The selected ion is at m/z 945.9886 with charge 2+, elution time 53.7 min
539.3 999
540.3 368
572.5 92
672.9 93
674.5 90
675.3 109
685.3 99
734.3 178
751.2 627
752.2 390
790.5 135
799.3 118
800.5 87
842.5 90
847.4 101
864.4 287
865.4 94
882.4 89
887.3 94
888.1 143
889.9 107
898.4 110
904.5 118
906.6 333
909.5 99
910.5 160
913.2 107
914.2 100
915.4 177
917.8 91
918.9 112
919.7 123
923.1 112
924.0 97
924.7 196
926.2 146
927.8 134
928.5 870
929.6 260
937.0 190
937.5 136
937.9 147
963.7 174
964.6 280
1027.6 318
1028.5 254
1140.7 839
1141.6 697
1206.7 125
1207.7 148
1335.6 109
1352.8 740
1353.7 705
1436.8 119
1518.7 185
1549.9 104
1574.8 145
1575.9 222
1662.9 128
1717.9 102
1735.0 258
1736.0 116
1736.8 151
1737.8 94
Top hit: (+229.16)-SGPTLNEVIPDSYNR
Estimated probability: 99%
Molecular formula: C79[13C]4H132N21[15N]O28
Calculated monoisotopic mass: 1889.9686 Da
Precursor mass error: -3.1 ppm
Protein: Protein ELYS (Ahctf1, Q8CJF7)
Protein positions: 506-520
Organism: Mus musculus
Neutral mass: 1889.963 Da
Fragment annotation: 539.3 -> y4, 751.2 -> y6, 864.4 -> y7, 1206.7 -> y10, 1574.8 -> y14, 685.3 -> b5, 928.5 -> b7, 1027.6 -> b8, 1140.7 -> b9, 1352.8 -> b11, 734.3 -> y6-NH3, 847.4 -> y7-NH3, 910.5 -> b7-H2O, 937.0 -> p-H2O^2+, 540.3 -> y4 iso1, 752.2 -> y6 iso1, 865.4 -> y7 iso1, 929.6 -> b7 iso1, 1028.5 -> b8 iso1, 1141.6 -> b9 iso1, 1353.7 -> b11 iso1

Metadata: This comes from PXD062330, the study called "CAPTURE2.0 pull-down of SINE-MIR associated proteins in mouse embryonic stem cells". The sample under study is from Mus musculus. Conditions of this sample: strain: embryonic stem cells; material: cells; extract: CAPTURE2.0 biotin pull-down (biotinylated dCas9 with MIR-targeting sgRNAs). Enzymatic digestion was performed using trypsin. Setup: Orbitrap Eclipse, CID. Fragment m/z values are accurate only to about 0.5.